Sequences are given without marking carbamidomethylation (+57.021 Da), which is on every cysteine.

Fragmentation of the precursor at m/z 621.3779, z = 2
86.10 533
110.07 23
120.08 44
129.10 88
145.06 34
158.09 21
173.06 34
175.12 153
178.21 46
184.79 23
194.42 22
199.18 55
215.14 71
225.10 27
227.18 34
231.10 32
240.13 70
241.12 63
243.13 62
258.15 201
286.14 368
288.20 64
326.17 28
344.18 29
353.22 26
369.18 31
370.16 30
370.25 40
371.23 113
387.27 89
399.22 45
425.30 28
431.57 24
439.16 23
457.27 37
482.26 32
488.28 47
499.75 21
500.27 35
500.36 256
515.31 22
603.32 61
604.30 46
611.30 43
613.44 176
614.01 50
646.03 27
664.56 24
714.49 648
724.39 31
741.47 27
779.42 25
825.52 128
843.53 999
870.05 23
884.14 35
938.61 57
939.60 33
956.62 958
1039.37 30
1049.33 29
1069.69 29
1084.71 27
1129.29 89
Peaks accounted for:
- y7, 843.53
- y8, 956.62
- y6, 714.49
- imm. L/I, 86.10
- b3, 286.14
- y4, 500.36
- a3, 258.15
- y5, 613.44
- y1, 175.12
- y7-H2O, 825.52
- a4, 371.23
- y3, 387.27
- int. TL, 215.14
- y2, 288.20
- int. LE, 243.13
- y8-H2O, 938.61
- int. IL-CO, 199.18
- b4, 399.22
- b6-H2O, 611.30
- y3-NH3, 370.25
- int. ILET, 457.27
- a2, 145.06
- b2, 173.06
- int. IL, 227.18
- y8-NH3, 939.60
- int. ET, 231.10
- b7-H2O, 724.39
- y9, 1069.69
- int. LET, 344.18
- int. LET-H2O, 326.17
- y1-NH3, 158.09
Possible identities:
  N[Deamidated]GILETLIVLR | very strong
Calculated mass: 1240.7391 Da | Intensity explained: 82% | Residues whose order the peaks leave open: N1-G2

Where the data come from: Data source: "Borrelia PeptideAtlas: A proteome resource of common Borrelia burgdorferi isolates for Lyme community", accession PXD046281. Biological source: Borreliella burgdorferi. Experimental condition: run type: fraction series; strain: B31-5A4; extract: total proteome, high pH reversed-phase fractionation; fraction: fraction 12.